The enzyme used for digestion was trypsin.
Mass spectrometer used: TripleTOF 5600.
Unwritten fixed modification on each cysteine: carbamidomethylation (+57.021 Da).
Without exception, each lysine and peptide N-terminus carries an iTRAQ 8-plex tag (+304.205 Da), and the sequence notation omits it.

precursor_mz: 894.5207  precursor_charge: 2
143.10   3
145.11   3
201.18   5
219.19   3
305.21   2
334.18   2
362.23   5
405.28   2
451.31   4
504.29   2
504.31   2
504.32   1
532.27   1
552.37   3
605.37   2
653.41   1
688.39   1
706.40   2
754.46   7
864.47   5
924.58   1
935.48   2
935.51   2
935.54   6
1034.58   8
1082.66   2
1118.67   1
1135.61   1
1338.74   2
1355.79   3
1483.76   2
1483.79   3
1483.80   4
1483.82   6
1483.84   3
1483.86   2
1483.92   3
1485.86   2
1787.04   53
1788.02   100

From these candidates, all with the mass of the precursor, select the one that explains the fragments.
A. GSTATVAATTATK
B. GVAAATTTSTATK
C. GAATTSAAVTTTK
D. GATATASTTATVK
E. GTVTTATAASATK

C. Count of matched b and y ions: 3 for A, 3 for B, 14 for C, 7 for D and 3 for E.

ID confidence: 0.99
Interpreted peaks: 305.21 [cleaved tag], 362.23 [b1], 405.28 [a2], 451.31 [y1], 504.31 [b3], 552.37 [y2], 605.37 [b4], 653.41 [y3], 688.39 [b5-18], 706.40 [b5], 754.46 [y4], 864.47 [b7], 924.58 [y6], 935.51 [b8], 1034.58 [b9], 1135.61 [b10], 1338.74 [y11-17], 1355.79 [y11], 1788.02 [precursor]